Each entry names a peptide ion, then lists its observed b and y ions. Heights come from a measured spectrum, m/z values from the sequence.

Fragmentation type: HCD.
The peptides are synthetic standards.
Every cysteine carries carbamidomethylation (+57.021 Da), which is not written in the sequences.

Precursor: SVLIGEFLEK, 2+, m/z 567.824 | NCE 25
147.113[2](y1) 187.108[51](b2) 276.155[3](y2) 300.192[54](b3) 389.239[2](y3)
413.276[9](b4) 418.232[2](y7²⁺) 474.774[30](y8²⁺) 536.308[4](y4) 665.350[5](y5)
722.372[100](y6) 835.456[59](y7) 948.540[74](y8)

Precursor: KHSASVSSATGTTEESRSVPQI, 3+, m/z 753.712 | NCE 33
132.102[8](y1) 260.160[14](y2) 266.161[18](b2) 353.193[6](b3) 357.213[100](y3)
392.701[3](b8²⁺) 424.230[6](b4) 428.220[3](b9²⁺) 478.743[3](b10²⁺) 511.262[3](b5)
557.778[3](b12²⁺) 610.331[10](b6) 697.363[6](b7) 699.415[4](y6) 784.395[5](b8)
786.447[7](y7) 855.432[10](b9) 858.911[5](b17²⁺) 902.427[16](b18²⁺) 915.489[14](y8)
951.961[41](b19²⁺) 956.480[6](b10) 1013.501[4](b11) 1044.532[10](y9) 1064.517[6](b21²⁺)
1145.580[7](y10) 1303.649[4](y12)

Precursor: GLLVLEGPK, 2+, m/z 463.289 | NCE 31
147.113[2](y1) 171.113[35](b2) 244.166[13](y2) 284.197[24](b3) 301.187[49](y3)
378.237[3](y7²⁺) 383.265[3](b4) 430.230[23](y4) 543.314[88](y5) 642.382[100](y6)
755.466[87](y7)

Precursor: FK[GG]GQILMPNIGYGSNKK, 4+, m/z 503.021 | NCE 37
147.113[43](y1) 275.208[8](y2) 359.861[5](y10³⁺) 389.251[18](y3) 390.214[18](b2)
433.740[5](y8²⁺) 447.235[6](b3) 476.283[11](y4) 490.762[7](y9²⁺) 533.304[38](y5)
539.288[80](y10²⁺) 575.294[47](b4) 604.808[14](y11²⁺) 657.355[9](b11²⁺) 688.378[78](b5)
696.367[24](y6) 753.389[100](y7) 801.462[25](b6) 866.473[38](y8) 980.516[31](y9)
1077.569[19](y10)

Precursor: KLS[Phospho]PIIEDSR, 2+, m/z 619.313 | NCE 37
175.119[9](y1) 242.186[27](b2) 262.151[100](y2) 377.178[8](y3) 409.185[2](b3)
415.224[4](y7²⁺) 506.221[9](y4) 619.321[44](b5) 732.406[13](b6) 829.441[93](y7)
976.475[2](b8) 996.440[2](y8)

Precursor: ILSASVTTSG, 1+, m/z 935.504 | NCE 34
163.071[14](y2) 227.175[100](b2) 264.119[14](y3) 314.207[55](b3) 365.167[18](y4)
385.245[14](b4) 472.277[23](b5) 571.345[11](b6) 672.393[7](b7) 773.440[2](b8)

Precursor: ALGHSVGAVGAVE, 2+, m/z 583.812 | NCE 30
148.060[28](y1) 247.129[50](y2) 318.166[3](y3) 375.187[5](y4) 396.722[3](b9²⁺)
425.233[35](b10²⁺) 460.751[20](b11²⁺) 474.256[2](y5) 565.309[8](b6) 602.314[2](y7)
622.331[3](b7) 693.368[21](b8) 792.436[19](b9) 849.458[36](b10) 920.495[100](b11)
1019.563[11](b12)

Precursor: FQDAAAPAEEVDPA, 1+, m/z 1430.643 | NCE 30
187.108[26](y2) 276.134[17](b2) 302.135[13](y3) 391.161[30](b3) 462.198[30](b4)
533.235[57](b5) 604.273[65](b6) 701.325[13](b7) 772.362[9](b8) 827.378[100](y8)
898.415[22](y9) 901.405[13](b9) 1030.448[13](b10) 1129.516[9](b11)